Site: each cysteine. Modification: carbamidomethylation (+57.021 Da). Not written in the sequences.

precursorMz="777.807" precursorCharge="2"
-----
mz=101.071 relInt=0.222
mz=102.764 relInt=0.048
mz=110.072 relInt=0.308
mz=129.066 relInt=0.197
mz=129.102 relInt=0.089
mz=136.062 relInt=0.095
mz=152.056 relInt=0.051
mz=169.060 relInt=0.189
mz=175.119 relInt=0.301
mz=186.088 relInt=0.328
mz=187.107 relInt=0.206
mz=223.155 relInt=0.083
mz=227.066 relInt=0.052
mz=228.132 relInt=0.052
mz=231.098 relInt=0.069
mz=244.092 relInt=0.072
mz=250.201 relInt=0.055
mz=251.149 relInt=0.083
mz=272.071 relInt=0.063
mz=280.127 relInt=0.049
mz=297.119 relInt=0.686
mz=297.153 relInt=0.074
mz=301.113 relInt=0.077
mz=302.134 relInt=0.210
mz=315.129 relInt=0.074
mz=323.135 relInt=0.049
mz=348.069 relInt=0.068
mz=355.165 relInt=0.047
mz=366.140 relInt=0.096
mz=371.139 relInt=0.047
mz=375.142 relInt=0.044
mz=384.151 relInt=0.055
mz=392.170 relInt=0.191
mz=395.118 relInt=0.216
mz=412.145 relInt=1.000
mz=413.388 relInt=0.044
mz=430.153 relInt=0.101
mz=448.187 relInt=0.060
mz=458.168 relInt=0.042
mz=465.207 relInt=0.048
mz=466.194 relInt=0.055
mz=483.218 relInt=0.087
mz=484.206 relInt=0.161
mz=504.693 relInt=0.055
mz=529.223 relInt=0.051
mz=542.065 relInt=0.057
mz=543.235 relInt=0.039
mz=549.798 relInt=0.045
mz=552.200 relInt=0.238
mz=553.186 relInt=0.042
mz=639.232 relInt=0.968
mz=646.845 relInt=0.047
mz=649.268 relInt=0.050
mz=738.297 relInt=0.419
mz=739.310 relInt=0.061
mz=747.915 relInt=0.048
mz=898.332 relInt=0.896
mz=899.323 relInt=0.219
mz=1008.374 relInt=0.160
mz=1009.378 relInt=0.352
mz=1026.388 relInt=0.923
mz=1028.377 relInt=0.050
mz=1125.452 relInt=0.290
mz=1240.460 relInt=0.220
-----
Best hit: EGQDVQCVSCGCR
ID confidence: 0.99
Lower-ranked matches: none in contention
Elemental formula: C57H95N21O24S3 | Calculated mass: 1553.6021 Da | Explained intensity: 66% | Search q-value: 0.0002 | Source protein: Cell cycle control protein cwf14 (NCU00417, Q7RYP5) | Observed mass: 1553.599 Da | Stretches of unproven order: E1-Q3, G11-C12
Fragment ions:
101.071  imm. Q
169.060  b2-H2O
175.119  y1
186.088  int. GQ
187.107  int. VS
228.132  int. VQ
244.092  int. QD
297.119  b3-H2O
301.113  int. GQD
315.129  b3
375.142  y3-NH3
392.170  y3
412.145  b4-H2O
430.153  b4
504.693  y8-H2O^2
529.223  b5
552.200  y4
639.232  y5
738.297  y6
898.332  y7
1008.374  y8-H2O
1026.388  y8
1125.452  y9

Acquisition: The sample was prepared from Neurospora crassa. Sample details: strain: FGSC 2489; genotype: wild type; medium: Vogel's salts, pre-grown on 2% sucrose; treatment: glucomannodextrins; dose: 2 mM; time: 2 minute. Protease used: trypsin. Tandem mass spectra were obtained on Q Exactive.